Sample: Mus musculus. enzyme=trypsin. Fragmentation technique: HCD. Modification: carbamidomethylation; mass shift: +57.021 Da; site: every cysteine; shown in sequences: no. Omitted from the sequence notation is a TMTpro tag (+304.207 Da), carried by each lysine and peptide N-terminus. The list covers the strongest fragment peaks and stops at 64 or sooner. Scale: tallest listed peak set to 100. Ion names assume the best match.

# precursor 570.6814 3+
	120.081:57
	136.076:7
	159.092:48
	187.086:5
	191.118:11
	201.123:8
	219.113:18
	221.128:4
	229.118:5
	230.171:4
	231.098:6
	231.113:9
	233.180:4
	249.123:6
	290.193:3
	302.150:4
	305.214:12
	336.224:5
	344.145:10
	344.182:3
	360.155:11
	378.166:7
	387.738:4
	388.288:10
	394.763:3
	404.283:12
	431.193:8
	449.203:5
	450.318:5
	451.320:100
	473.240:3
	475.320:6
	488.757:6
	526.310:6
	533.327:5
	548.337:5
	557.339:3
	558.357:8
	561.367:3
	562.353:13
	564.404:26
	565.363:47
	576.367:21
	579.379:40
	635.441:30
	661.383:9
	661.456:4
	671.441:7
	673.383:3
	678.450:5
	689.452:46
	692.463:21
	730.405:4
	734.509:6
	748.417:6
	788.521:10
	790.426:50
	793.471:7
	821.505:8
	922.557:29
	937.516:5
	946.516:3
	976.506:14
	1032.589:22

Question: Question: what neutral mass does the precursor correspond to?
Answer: 1709.022 Da [(m/z − 1.00728) × 3].

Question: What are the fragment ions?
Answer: y1+ +K = 451.320, y2+ +N = 565.363, y3+ +I = 678.450, y4+ +D = 793.471, b2+ +GI = 475.320, b3+ +T = 576.367, b4+ +I = 689.452, b5+ +V = 788.521, b7+ +ED = 1032.589, y2-NH3+ = 548.337, b3-H2O+ = 558.357, b4-H2O+ = 671.441, a4+ = 661.456, int VED = 344.145, tag ion = 305.214

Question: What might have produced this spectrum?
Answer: GITIVEDINK, almost certain, 99%